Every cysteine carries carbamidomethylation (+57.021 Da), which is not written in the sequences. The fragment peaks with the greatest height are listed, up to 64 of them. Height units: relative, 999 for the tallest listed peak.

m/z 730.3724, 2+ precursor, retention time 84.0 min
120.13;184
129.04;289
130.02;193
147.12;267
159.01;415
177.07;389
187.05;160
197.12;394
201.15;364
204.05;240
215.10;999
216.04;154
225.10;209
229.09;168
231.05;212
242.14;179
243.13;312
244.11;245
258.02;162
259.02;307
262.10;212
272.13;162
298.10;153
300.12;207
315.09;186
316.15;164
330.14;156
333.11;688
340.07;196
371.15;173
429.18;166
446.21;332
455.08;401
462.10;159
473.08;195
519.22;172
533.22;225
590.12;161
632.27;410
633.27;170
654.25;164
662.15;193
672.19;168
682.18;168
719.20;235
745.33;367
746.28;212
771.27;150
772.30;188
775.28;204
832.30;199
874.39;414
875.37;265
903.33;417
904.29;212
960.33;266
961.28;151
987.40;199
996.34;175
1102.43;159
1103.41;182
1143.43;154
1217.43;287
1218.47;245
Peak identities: 147.12 -> y1 +K, 262.10 -> y2 +D, 333.11 -> y3 +A, 446.21 -> y4 +I, 632.27 -> y5 +W, 745.33 -> y6 +L, 874.39 -> y7 +E, 987.40 -> y8 +L, 1102.43 -> y9 +D, 1217.43 -> y10 +D, 243.13 -> b2 +EI, 473.08 -> b4 +DD, 129.04 -> y1-H2O, 315.09 -> y3-H2O, 429.18 -> y4-NH3, 225.10 -> b2-H2O, 340.07 -> b3-H2O, 455.08 -> b4-H2O, 996.34 -> b8-H2O, 215.10 -> a2, 330.14 -> a3, 159.01 -> immonium W, 633.27 -> y5 isotope, 746.28 -> y6 isotope, 875.37 -> y7 isotope, 1218.47 -> y10 isotope
Matches:
* EIDDLELWIADK (0.99)
Modifications: none | Chemical formula: C66H102N14O23 | Cleavages seen: 10 of 11 | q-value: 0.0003 | Order not shown by the fragments: E1-I2

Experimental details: The sample was prepared from Exaiptasia diaphana. Sample details: material: host tissue fraction (symbionts removed). Protease for the digest: trypsin. Spectra from Orbitrap Fusion Lumos, fragmentation method HCD. Expect fragment mass errors of up to 0.5 m/z.